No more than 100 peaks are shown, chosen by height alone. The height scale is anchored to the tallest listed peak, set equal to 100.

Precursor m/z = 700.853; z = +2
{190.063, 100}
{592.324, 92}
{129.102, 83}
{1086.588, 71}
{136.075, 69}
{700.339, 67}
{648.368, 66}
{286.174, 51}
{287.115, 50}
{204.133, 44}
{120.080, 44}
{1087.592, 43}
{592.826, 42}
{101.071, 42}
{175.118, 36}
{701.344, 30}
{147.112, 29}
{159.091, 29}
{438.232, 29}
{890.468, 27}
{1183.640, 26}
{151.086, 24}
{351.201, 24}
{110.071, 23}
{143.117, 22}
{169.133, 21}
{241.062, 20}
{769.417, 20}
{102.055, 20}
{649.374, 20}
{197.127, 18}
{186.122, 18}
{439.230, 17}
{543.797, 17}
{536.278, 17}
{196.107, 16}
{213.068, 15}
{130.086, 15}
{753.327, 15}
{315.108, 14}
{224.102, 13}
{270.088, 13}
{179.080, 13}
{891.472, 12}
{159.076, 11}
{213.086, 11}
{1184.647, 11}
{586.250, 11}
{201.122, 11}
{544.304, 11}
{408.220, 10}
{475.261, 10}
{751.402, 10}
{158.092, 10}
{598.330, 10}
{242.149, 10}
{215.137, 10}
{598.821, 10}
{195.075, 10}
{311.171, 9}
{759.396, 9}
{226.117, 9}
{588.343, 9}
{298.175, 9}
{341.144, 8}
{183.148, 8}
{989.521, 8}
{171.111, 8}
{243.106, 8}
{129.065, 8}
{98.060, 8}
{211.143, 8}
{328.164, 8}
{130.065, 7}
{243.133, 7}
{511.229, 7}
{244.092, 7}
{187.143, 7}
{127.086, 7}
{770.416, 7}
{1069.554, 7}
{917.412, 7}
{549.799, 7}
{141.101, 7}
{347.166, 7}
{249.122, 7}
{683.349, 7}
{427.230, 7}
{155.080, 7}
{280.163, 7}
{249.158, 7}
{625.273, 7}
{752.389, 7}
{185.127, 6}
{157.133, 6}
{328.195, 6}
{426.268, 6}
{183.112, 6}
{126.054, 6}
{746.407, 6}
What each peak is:
ion	m/z
immonium Q	101.071
immonium F	120.080
y1-H2O	129.102
y1-NH3	130.086
y1	147.112
internal-PV-CO	169.133
internal-LS-H2O	183.112
internal-PL-CO	183.148
y2-H2O	186.122
a1	190.063
internal-PV	197.127
internal-LS	201.122
y2	204.133
internal-PL	211.143
internal-QP	226.117
internal-NQ	243.106
internal-PLS-H2O	280.163
a2	287.115
internal-PLS	298.175
internal-PVN	311.171
b2	315.108
y3	351.201
internal-PPVN	408.220
y4	438.232
internal-PVNQ	439.230
b4	511.229
internal-PPVNQ	536.278
y10++	543.797
y10++ isotope	544.304
y11++	592.324
y11++ isotope	592.826
b5	625.273
y6	648.368
y6 isotope	649.374
b6	753.327
y7-NH3	759.396
y8	890.468
y8 isotope	891.472
y10-NH3	1069.554
y10	1086.588
y10 isotope	1087.592
y11	1183.640
y11 isotope	1184.647
ID: (+57.02)-C(+57.02)PPVNQPLSFGK
Confidence: 90%
Modified residues: carbamidomethylation on the N-terminus and carbamidomethylation on C1
Elemental formula: C62H97N17O18S
Monoisotopic mass: 1399.6918 Da
Share of listed intensity explained: 59%
From protein: Rieske domain-containing protein (PTTT1_LOCUS2448, A0A8J9X0V7)
Location: 43-54
Taxon: Phaeodactylum tricornutum
Precursor neutral mass: 1399.691 Da

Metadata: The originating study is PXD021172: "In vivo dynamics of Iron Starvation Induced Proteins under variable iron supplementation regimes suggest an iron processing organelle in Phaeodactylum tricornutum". Source species: Phaeodactylum tricornutum. Recorded for this sample: material: cells. Digested with trypsin. Instrument used: Q Exactive Plus.